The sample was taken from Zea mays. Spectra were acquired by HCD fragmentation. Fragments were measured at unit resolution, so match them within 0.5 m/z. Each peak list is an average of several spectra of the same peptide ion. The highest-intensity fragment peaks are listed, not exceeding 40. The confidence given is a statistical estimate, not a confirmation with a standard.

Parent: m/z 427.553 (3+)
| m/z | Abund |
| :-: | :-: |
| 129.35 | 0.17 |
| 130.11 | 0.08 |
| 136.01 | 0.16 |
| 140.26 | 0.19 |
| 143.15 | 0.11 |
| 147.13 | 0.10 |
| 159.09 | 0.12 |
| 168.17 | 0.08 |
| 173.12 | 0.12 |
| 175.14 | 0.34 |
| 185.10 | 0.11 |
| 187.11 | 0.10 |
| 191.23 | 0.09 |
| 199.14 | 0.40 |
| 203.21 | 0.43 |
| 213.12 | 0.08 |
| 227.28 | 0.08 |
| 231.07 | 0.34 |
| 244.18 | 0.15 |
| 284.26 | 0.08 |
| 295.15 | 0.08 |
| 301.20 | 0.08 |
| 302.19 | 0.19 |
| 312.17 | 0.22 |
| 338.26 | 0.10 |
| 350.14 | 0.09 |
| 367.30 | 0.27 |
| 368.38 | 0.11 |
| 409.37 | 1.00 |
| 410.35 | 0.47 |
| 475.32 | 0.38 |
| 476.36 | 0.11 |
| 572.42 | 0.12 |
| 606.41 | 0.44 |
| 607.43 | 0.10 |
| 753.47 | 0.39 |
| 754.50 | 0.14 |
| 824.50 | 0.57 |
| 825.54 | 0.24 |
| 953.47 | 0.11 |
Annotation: 175.14 is y1 +R; 312.17 is y2 +H; 475.32 is y3 +Y; 606.41 is y4 +M; 753.47 is y5 +F; 824.50 is y6 +A; 953.47 is y7 +E; 227.28 is b2 +LL; 338.26 is b6++; 199.14 is a2; 136.01 is Y immonium; 476.36 is y3 isotope; 607.43 is y4 isotope; 754.50 is y5 isotope; 825.54 is y6 isotope
Putative IDs: {"LLTEAFMYHR": "99%"}
PTMs: none
Theoretical neutral mass: 1279.6383 Da
Cleavages seen: 8 of 9
Residues the ladder does not order: none